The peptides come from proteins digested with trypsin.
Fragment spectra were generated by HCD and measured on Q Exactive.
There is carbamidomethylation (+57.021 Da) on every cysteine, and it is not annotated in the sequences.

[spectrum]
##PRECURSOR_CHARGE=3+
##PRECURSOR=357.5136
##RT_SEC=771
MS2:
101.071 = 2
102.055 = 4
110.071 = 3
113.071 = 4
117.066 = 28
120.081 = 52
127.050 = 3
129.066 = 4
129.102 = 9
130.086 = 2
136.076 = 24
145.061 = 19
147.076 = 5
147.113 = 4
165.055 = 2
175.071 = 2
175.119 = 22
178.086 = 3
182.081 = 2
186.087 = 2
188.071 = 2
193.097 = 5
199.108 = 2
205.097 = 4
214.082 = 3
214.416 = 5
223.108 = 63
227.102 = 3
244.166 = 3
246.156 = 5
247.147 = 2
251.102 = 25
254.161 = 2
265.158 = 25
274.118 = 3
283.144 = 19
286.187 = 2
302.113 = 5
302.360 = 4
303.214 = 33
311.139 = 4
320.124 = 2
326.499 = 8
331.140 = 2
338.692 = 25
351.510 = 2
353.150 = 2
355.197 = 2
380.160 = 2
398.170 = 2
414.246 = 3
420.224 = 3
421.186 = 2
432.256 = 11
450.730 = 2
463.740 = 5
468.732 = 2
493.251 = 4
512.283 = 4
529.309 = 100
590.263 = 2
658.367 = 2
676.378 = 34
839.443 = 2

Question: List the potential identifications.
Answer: GSSYFPEKR [99%]

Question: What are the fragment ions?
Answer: 102.055 (imm E); 117.066 (a2); 120.081 (imm F); 127.050 (b2-H2O); 136.076 (imm Y); 145.061 (b2); 147.076 (internal SS-CO); 175.071 (internal SS); 175.119 (y1); 199.108 (internal PE-CO); 214.082 (b3-H2O); 223.108 (internal SY-CO); 227.102 (internal PE); 251.102 (internal SY); 265.158 (y4^2); 283.144 (internal YF-CO); 286.187 (y2-NH3); 303.214 (y2); 311.139 (internal YF); 338.692 (y5^2); 351.510 (precursor-H2O^3); 355.197 (internal PEK); 380.160 (internal SYF-H2O); 398.170 (internal SYF); 414.246 (y3-H2O); 420.224 (y6^2); 432.256 (y3); 463.740 (y7^2); 512.283 (y4-NH3); 529.309 (y4); 658.367 (y5-H2O); 676.378 (y5); 839.443 (y6)

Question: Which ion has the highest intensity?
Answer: The peak at m/z 529.309 is assigned to y4, which represents the last 4 residues (PEKR), charge 1+.

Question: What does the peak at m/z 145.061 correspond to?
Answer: m/z 145.061: b2, the first 2 residues (GS), charge 1+.

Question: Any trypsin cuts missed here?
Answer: No cut occurred after K8, so the count is 1.